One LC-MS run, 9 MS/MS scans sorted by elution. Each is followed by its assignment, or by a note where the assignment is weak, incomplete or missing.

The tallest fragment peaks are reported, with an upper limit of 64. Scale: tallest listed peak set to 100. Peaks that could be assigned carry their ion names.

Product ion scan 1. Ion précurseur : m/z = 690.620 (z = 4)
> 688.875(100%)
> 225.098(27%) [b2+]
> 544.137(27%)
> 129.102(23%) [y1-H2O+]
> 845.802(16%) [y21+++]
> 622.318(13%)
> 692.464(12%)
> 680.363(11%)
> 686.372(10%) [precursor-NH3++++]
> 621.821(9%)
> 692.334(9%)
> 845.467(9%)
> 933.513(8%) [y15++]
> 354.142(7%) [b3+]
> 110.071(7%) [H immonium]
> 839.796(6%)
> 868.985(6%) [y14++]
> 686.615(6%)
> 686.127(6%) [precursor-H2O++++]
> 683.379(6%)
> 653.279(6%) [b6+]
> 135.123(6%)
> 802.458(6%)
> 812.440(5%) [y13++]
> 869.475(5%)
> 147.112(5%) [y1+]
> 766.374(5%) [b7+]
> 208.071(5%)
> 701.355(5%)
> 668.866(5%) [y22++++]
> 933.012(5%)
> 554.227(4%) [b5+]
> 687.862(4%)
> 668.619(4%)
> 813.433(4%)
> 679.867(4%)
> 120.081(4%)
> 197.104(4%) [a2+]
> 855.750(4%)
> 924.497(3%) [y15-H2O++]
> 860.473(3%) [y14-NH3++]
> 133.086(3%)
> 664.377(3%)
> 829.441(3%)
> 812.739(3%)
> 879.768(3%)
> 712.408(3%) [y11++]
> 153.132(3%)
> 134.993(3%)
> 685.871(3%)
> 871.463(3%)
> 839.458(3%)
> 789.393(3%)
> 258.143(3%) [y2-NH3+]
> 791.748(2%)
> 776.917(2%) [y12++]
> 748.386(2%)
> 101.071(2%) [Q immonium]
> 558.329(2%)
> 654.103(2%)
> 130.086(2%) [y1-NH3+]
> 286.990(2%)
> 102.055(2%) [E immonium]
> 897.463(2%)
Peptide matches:
1) SHEAEVLKQ[+0.9840]LAEKREHEKEVLQK | 85%
2) SHEAEVLKQLAEKREHEKEVLQK at M+1 | 15%
The extra dalton could be deamidation or an isotope peak.
Modifications: deamidation on Q9
Theoretical neutral mass: 2758.4614 Da
Intensity explained: 35%
Stretches of unproven order: A4-E5, K13-Q22

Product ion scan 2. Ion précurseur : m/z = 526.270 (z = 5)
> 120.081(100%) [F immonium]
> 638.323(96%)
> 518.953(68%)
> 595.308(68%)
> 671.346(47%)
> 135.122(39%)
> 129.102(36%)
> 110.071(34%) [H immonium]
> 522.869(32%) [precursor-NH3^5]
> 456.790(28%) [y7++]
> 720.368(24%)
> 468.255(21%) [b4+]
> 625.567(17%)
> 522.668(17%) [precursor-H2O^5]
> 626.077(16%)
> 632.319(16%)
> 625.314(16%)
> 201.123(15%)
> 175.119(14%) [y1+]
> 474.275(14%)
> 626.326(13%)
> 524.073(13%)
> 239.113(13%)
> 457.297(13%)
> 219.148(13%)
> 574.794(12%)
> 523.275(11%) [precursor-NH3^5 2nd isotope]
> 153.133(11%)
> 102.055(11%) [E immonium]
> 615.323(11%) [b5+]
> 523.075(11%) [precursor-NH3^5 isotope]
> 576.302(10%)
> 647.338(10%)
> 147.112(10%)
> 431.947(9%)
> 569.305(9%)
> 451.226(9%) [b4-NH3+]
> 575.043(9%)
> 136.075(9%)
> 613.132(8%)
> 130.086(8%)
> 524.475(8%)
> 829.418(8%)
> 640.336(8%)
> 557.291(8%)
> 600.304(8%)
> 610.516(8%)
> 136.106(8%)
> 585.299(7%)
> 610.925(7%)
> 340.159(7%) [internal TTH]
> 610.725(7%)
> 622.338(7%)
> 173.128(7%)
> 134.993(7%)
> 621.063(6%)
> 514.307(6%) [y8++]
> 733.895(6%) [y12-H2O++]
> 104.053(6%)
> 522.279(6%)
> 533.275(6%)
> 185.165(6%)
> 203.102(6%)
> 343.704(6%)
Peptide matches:
1) KTTHFVEGGDAGN[+0.9840]REDQINRLIR | 55%

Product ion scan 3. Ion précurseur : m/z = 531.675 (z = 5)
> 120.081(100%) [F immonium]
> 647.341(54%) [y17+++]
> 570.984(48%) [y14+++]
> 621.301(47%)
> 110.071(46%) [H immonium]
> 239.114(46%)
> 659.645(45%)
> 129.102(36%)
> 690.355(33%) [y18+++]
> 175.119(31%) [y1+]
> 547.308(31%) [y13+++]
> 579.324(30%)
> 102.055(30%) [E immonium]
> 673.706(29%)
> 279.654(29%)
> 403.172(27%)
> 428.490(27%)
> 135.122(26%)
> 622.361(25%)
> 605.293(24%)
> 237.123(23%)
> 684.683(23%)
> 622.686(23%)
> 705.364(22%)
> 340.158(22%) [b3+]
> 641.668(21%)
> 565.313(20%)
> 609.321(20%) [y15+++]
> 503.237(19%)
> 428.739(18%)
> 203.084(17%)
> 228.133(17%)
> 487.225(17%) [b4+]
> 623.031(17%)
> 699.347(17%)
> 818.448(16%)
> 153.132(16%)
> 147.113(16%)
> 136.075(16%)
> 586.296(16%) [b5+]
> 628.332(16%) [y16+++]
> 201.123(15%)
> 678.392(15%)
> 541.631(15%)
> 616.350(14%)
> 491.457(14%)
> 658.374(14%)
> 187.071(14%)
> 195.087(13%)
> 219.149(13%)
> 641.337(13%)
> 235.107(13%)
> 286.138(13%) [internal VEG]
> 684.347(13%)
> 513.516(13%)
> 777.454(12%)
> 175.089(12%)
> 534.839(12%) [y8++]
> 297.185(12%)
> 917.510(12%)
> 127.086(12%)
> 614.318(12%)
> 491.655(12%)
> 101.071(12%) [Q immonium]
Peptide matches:
1) TTHFVEGGDAGNREDQINRLIRR | 90%
Modifications: none
Theoretical neutral mass: 2653.3433 Da
Intensity explained: 34%
Stretches of unproven order: T1-H3, G11-D15, Q16-R22

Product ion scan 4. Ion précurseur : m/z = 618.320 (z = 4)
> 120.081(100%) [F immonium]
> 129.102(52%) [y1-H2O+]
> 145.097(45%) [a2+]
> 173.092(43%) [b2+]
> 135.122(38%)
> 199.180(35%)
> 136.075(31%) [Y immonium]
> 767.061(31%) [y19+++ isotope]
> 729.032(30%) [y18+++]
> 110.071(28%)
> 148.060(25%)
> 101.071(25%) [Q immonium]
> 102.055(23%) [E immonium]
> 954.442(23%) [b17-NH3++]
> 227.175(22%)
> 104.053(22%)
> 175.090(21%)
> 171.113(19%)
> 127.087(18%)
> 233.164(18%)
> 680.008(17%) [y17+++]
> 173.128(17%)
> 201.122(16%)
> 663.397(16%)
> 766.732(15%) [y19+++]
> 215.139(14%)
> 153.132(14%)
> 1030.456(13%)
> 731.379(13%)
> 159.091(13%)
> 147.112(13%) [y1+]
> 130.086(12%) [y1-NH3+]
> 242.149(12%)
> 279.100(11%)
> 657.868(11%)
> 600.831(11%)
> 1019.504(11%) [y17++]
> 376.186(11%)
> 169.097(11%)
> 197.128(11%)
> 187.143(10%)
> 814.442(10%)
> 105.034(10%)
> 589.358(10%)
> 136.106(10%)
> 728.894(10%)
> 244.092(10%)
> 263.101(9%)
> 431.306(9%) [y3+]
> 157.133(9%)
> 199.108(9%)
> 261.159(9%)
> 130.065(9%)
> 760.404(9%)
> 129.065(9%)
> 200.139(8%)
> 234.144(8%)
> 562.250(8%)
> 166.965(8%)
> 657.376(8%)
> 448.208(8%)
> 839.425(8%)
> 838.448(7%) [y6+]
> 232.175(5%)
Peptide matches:
1) TALFEEISRSGELAQEYDKRK | 90%
Modifications: none
Theoretical neutral mass: 2469.2500 Da
Intensity explained: 43%
Stretches of unproven order: T1-A2, E5-Q15, E16-D18, K19-R20

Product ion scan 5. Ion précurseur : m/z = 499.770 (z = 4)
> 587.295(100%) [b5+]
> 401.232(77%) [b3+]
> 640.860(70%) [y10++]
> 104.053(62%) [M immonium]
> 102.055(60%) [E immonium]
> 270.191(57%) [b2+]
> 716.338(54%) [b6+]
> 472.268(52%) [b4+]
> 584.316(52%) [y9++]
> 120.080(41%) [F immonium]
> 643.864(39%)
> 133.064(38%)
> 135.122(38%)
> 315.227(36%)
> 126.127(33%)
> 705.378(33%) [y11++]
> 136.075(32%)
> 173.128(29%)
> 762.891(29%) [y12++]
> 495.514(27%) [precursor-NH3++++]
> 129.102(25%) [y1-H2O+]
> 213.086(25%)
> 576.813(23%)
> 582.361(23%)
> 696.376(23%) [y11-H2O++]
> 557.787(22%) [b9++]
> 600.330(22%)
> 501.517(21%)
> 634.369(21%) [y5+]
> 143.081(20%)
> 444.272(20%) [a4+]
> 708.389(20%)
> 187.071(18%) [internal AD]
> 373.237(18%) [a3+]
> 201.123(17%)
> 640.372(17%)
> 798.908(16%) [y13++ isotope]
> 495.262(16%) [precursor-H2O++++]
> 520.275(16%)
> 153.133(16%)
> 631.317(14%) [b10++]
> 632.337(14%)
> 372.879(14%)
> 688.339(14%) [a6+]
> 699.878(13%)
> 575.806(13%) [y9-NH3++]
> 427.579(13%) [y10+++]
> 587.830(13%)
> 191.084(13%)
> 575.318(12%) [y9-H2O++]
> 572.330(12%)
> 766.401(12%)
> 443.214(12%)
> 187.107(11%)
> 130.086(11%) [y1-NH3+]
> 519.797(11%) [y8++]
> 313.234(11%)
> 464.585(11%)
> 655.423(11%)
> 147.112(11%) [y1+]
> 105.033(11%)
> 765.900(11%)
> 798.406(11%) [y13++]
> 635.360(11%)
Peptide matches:
1) RLMADELERFTSMRIK | 90%
Modifications: none
Theoretical neutral mass: 1995.0394 Da
Intensity explained: 61%
Stretches of unproven order: R1-L2, S12-I15

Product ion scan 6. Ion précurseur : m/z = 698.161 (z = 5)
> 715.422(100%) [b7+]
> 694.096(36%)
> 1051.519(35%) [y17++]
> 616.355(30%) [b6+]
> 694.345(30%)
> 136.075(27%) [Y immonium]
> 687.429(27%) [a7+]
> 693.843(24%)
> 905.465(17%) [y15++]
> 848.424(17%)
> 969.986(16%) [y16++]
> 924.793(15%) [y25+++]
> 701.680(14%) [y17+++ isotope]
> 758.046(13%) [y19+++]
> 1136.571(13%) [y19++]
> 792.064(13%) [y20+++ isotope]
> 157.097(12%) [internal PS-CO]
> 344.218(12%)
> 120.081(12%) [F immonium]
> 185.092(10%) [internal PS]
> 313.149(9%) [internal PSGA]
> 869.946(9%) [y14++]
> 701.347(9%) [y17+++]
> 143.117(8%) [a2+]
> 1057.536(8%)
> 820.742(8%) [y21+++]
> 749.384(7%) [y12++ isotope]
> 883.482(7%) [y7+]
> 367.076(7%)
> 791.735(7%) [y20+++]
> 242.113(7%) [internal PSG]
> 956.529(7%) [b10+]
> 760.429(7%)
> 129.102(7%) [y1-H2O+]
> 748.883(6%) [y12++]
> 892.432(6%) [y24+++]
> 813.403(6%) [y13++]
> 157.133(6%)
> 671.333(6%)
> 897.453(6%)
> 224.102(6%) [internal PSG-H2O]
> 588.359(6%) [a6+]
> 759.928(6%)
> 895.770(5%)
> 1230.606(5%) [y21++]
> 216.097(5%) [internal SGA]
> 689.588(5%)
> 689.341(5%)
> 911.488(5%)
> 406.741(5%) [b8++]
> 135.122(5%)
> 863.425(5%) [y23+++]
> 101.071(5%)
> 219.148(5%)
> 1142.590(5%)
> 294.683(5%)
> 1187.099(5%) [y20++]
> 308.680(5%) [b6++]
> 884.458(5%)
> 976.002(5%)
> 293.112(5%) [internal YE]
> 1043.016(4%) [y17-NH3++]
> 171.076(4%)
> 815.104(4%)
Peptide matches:
1) GLFRAAVPSGASTGIYEALELRDNDKTRYMGK | 99%
Modifications: none
Theoretical neutral mass: 3485.7725 Da
Intensity explained: 69%
Stretches of unproven order: G1-A6, G14-I15, L21-D25, K26-K32

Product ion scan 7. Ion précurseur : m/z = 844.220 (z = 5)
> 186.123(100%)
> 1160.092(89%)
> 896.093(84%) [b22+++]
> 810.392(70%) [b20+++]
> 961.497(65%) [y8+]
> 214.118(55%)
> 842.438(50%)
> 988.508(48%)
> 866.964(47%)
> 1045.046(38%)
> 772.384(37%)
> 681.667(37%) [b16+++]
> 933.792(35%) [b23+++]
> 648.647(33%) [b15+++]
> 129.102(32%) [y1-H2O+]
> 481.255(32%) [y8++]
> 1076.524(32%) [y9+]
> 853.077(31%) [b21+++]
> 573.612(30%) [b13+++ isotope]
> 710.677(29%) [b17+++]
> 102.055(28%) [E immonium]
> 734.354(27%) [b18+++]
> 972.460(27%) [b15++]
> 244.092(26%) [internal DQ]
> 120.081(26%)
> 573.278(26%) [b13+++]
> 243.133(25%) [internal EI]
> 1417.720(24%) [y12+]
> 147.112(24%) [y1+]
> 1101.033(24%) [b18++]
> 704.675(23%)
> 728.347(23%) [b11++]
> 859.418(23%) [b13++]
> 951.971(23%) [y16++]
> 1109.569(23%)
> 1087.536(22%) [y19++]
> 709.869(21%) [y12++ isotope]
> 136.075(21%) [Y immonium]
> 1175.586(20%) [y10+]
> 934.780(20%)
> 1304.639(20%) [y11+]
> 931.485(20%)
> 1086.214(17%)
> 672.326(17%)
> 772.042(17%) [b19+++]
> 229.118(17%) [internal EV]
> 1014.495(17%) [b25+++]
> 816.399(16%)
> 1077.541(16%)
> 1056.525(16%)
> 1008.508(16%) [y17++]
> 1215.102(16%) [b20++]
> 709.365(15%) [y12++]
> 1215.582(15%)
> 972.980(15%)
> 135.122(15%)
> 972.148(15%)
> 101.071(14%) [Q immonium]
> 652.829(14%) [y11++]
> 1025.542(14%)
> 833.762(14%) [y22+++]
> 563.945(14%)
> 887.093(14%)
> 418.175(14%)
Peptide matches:
1) LQEEERERRDNYVPEVSALDQEIIEVDPDTKEMLK at M+1 | 90%
Modifications: none
Theoretical neutral mass: 4215.0641 Da
Intensity explained: 58%
Stretches of unproven order: L1-N11, Y12-V13, P14-E15, P28-L34

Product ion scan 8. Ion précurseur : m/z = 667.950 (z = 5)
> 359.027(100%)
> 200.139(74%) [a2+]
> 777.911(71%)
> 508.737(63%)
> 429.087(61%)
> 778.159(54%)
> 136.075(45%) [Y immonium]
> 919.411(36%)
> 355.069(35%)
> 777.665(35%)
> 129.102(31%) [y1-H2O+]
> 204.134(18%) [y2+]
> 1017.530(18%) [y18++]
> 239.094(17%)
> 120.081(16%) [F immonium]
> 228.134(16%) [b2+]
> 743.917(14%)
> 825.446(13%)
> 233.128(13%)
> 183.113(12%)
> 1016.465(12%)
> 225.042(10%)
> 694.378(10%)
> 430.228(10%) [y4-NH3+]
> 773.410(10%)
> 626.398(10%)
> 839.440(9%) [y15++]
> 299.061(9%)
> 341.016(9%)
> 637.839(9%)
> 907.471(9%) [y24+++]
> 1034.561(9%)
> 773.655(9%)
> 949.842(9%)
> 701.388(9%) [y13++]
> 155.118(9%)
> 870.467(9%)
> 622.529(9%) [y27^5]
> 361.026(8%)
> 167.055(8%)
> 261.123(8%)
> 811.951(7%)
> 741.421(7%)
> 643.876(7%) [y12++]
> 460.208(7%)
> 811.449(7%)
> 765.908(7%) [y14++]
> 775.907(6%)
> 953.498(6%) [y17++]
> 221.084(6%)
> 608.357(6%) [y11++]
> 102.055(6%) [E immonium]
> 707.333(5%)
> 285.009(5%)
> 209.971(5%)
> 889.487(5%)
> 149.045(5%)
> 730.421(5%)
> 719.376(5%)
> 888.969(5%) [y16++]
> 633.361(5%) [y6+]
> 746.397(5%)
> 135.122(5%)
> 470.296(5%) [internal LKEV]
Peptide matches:
1) NLPYKVTQ[+0.9840]DELKEVFEDAAEIRLVSKDGK | 65%
2) NLPYKVTQDELKEVFEDAAEIRLVSKDGK at M+1 | 20%
The extra dalton could be deamidation or an isotope peak.
Another precursor seems to contribute: RLGSLVDEFKELVYPPDYNPEGK (4+, m/z 667.09): b6+ 626.40, y6+ 707.33, b7+ 741.42, b8+ 870.47, y8+ 919.41, y9+ 1016.47

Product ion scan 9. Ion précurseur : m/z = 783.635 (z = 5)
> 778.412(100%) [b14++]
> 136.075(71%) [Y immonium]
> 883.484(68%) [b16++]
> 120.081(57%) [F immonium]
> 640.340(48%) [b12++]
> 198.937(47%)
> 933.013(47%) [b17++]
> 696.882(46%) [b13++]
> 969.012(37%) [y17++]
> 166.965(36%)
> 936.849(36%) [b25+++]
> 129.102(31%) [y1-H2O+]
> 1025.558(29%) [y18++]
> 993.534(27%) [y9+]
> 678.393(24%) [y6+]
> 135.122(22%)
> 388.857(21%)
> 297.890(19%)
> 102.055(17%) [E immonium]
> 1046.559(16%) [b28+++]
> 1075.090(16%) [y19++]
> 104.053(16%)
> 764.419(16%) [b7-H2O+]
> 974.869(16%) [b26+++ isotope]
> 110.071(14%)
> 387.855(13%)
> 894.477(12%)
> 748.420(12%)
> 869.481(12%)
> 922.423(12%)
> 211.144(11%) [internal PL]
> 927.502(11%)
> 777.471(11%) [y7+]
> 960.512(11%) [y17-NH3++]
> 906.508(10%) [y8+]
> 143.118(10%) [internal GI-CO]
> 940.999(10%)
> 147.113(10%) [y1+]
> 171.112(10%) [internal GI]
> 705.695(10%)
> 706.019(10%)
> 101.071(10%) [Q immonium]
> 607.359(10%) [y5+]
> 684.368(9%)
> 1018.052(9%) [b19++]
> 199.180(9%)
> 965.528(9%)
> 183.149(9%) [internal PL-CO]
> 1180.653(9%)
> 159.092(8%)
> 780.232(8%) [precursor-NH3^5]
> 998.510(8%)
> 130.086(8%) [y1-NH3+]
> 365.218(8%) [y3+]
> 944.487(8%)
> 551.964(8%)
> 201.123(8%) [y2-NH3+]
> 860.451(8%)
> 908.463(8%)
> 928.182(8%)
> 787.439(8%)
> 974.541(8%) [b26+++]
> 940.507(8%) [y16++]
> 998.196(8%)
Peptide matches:
1) [+42.0106]-ADAGIRRVVPSDLYPLVLGFLRDNQLSEVANKFAK | 90%
Modifications: acetylation on the N-terminus
Theoretical neutral mass: 3913.1214 Da
Intensity explained: 69%
Stretches of unproven order: A1-D12, P15-L16, F20-Q25, N31-K32, F33-A34

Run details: This sample is of Homo sapiens origin. Q-Exactive Plus LC-MS/MS proteomics of cell lysate; S1-S4 are fractions or sample sets, with 'Neg' and 'Pos' probably denoting set labels. Digested with trypsin. Acquired with HCD fragmentation.